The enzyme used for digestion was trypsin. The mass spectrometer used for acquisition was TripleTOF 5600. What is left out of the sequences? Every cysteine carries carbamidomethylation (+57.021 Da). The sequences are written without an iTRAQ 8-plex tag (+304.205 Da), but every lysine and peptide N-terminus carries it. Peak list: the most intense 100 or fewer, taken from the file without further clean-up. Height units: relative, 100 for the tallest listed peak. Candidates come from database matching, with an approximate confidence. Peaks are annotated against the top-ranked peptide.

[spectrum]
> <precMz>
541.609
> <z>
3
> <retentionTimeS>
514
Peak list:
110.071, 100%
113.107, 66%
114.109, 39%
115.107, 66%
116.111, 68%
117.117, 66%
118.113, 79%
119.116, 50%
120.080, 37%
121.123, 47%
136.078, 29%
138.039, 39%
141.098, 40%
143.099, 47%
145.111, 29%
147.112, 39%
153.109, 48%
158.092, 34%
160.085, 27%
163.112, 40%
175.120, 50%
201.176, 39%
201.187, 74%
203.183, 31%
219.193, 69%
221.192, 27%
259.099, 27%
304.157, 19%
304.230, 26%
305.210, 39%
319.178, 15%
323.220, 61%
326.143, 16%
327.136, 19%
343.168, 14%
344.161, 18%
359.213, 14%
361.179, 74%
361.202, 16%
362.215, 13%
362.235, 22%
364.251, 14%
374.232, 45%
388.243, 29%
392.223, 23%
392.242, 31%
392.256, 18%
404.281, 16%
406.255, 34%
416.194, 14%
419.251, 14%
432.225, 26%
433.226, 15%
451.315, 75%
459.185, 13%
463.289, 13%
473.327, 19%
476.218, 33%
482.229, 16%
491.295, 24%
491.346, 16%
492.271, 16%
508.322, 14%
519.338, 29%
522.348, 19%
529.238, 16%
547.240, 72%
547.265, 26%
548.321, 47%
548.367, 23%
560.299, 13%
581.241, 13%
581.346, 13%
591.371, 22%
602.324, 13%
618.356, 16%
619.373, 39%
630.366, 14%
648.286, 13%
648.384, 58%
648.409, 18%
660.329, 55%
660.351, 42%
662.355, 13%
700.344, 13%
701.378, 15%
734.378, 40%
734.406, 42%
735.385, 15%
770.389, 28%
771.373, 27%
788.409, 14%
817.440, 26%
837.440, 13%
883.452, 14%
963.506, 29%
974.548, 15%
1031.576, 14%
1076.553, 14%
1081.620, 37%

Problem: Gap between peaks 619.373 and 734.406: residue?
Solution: The step is 115.033; aspartate (D) has residue mass 115.027 and matches it.

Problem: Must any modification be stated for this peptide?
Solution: Modifications to report: none.

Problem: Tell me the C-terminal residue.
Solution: Arginine (R)

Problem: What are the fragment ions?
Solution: y1 +R = 175.120, y2 +E = 304.157, y3 +G = 361.179, y4 +D = 476.218, y5 +A = 547.240, y6 +I = 660.329, b1 +S = 392.242, b4 +VGA = 619.373, b5 +D = 734.406, b7 +TQ = 963.506, y1-17 = 158.092, y3-18 = 343.168, y3-17 = 344.161, y4-17 = 459.185, y5-18 = 529.238, y7-18 = 770.389, y7-17 = 771.373, b6-18 = 817.440, a1 = 364.251, whole tag = 305.210, tag reporter = 113.107, tag reporter = 114.109, tag reporter = 115.107, tag reporter = 116.111, tag reporter = 117.117, tag reporter = 118.113, tag reporter = 119.116, tag reporter = 121.123

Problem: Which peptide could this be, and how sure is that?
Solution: SVGADTQIADGER - very strong, 99%

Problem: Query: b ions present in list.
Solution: b1, b4, b5 and b7.